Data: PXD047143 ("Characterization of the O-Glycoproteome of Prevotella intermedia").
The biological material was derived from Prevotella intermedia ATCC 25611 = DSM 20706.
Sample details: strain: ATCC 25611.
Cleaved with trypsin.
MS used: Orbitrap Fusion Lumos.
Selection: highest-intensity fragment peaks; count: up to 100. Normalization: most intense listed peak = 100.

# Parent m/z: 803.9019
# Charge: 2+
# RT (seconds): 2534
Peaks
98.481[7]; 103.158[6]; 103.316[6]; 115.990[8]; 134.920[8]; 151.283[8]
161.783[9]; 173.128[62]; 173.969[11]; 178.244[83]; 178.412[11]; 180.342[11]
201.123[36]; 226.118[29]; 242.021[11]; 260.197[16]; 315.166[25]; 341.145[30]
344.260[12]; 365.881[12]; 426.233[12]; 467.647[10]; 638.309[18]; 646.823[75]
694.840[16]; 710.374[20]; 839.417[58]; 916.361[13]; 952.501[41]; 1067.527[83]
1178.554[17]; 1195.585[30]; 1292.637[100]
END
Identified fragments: 260.197 [y2 +LK], 710.374 [y6], 839.417 [y7 +E], 952.501 [y8 +I], 1067.527 [y9 +D], 1195.585 [y10 +Q], 1292.637 [y11 +P], 646.823 [y11²⁺], 201.123 [b2 +SI], 315.166 [b3 +N], 1178.554 [y10-NH3], 638.309 [y11-NH3²⁺], 694.840 [y12-H2O²⁺], 173.128 [a2], 226.118 [internal-PQ], 341.145 [internal-PQD]
Suggested sequence: SINPQDIESM[Dioxidation]TVLK
Assignment confidence: 0.85
Molecular formula: C67H115N17O26S; Calculated monoisotopic mass: 1605.7920 Da; Intensity explained: 73%; Order not fixed by the main ion series: S1-I2, S9-V12, L13-K14